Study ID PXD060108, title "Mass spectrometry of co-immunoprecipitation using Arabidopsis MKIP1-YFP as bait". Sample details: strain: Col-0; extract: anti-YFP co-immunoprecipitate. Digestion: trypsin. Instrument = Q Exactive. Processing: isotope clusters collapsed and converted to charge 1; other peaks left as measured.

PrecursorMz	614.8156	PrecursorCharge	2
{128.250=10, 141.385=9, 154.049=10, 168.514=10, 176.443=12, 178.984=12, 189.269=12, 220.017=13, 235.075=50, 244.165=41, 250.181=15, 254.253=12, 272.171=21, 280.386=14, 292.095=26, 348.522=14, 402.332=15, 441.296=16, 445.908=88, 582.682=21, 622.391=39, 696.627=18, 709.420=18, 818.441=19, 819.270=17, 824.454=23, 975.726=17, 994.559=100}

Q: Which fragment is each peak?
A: {"b2": 235.075, "y2": 244.165, "b3": 292.095, "y6": 622.391, "y7": 709.420, "y8": 824.454, "y10": 994.559}

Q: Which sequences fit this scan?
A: SM[Oxidation]GLDSPPAIPK, probability 0.99